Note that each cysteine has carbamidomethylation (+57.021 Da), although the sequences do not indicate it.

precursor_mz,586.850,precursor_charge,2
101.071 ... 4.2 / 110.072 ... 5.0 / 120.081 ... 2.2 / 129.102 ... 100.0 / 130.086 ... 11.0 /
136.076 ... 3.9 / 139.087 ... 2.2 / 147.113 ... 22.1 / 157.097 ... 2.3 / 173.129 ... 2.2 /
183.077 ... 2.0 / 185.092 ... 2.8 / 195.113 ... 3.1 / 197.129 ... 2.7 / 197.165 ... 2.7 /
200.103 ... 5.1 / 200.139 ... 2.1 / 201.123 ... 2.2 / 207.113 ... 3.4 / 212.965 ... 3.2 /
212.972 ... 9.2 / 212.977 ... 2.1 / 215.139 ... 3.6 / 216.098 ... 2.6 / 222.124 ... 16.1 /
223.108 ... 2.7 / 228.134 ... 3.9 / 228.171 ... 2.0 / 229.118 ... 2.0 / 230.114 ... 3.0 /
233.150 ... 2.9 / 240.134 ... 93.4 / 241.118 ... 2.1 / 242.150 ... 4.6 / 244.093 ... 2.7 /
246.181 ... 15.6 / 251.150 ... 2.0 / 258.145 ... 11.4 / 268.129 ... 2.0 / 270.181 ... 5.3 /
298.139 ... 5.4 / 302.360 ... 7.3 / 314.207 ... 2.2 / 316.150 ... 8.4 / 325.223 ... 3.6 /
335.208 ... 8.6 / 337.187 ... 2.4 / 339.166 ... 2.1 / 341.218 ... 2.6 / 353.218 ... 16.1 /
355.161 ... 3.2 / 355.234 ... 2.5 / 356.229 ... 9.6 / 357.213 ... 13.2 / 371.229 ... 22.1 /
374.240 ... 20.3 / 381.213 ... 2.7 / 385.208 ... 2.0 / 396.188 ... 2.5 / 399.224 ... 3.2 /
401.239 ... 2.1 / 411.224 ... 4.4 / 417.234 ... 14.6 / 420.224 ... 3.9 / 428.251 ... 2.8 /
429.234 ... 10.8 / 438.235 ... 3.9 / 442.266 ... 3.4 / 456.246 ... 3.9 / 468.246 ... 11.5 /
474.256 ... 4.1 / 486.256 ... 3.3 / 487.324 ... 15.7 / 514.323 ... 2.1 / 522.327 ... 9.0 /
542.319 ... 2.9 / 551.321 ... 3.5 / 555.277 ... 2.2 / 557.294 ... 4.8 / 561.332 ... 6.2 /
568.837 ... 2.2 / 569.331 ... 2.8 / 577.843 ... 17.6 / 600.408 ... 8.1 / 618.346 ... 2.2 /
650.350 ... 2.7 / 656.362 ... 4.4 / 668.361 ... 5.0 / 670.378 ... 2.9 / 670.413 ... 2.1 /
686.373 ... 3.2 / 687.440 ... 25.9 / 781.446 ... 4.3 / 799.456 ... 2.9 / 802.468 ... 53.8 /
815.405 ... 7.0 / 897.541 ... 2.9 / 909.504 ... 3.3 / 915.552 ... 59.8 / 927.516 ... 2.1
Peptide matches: {"EKIDSLIQVK": "99%"}
Modified residues: none
Chemical formula: C52H93N13O17
Calculated monoisotopic mass: 1171.6812 Da
Intensity explained: 74%
Bond coverage: 9 of 9
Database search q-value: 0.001
Observed mass: 1171.685 Da
Residues whose order the peaks leave open: none
Peak identities: 147.113 y1 | 246.181 y2 | 374.240 y3 | 487.324 y4 | 600.408 y5 | 687.440 y6 | 802.468 y7 | 915.552 y8 | 522.327 y9^2+ | 258.145 b2 | 371.229 b3 | 486.256 b4 | 686.373 b6 | 799.456 b7 | 927.516 b8 | 129.102 y1-18 | 130.086 y1-17 | 228.171 y2-18 | 356.229 y3-18 | 357.213 y3-17 | 670.413 y6-17 | 897.541 y8-18 | 240.134 b2-18 | 241.118 b2-17 | 353.218 b3-18 | 468.246 b4-18 | 555.277 b5-18 | 668.361 b6-18 | 781.446 b7-18 | 909.504 b8-18 | 577.843 prec-18^2+ | 173.129 SL-28 internal | 200.139 QV-28 internal | 201.123 SL internal | 228.134 QV internal | 229.118 ID internal | 242.150 IQ internal | 298.139 IDS-18 internal | 314.207 SLI internal | 316.150 IDS internal | 341.218 IQV internal | 355.234 LIQ internal | 429.234 IDSL internal | 442.266 SLIQ internal | 101.071 Imm-Q

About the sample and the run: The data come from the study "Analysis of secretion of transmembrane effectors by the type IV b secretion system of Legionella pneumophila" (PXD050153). Species sampled: Legionella pneumophila. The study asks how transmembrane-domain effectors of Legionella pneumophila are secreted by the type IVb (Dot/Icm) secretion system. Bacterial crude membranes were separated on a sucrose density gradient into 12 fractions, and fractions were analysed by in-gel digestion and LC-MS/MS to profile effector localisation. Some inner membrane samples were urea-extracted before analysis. Digestion protease: trypsin. Note that the data were acquired on Q Exactive with HCD fragmentation.